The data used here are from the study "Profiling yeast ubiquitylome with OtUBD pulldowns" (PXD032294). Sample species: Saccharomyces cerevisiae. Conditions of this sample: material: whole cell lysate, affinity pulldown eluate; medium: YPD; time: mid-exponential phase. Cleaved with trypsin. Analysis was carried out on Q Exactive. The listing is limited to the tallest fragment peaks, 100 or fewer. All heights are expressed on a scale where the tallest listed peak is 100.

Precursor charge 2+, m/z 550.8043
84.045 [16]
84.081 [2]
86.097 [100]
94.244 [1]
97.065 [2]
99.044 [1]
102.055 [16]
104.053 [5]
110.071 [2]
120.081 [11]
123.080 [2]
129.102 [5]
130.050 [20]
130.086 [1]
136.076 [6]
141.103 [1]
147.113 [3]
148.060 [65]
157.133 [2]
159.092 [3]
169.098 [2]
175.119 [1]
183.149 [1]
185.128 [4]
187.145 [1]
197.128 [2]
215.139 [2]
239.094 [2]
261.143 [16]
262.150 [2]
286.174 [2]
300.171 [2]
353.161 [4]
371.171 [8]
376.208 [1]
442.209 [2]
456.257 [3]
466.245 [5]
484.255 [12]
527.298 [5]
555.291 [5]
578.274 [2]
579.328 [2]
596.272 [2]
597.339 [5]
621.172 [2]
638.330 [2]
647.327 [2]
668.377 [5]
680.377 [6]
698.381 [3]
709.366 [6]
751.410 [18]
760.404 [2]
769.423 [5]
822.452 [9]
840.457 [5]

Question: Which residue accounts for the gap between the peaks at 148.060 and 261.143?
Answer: They sit 113.083 apart, and that matches leucine or isoleucine (L/I) (residue mass 113.084).

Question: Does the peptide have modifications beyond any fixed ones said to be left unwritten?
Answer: No.

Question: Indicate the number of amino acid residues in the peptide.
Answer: 10 residues long.

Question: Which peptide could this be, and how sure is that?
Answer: APSWLLTALE (almost certain)

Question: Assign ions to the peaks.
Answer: imm(L/I) at 86.097, y1 at 148.060, y1-H2O at 130.050, b7-H2O at 751.410, y2 at 261.143, imm(E-H2O) at 84.045, imm(E) at 102.055, int(PSWL) at 484.255, b8-H2O at 822.452, int(PSW) at 371.171, b5 at 555.291, a5 at 527.298, b7 at 769.423, int(PSWLL) at 597.339, b8 at 840.457, b6 at 668.377, int(PSW-H2O) at 353.161, int(AL) at 185.128, imm(W) at 159.092, int(PSWLLT) at 698.381, int(LT-H2O) at 197.128, int(AL-CO) at 157.133, b2 at 169.098, b4 at 442.209, int(WL) at 300.171, int(LT) at 215.139, int(LTA) at 286.174, a2 at 141.103, int(LT-CO) at 187.145

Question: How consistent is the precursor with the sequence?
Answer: Error in ppm: +2.4 (calculated m/z 550.8030).

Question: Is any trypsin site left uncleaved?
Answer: No.

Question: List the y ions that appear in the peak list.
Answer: y1 and y2.

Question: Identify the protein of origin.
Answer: Putative tyrosine-protein phosphatase OCA1 (OCA1, P50946), residues 229 to 238.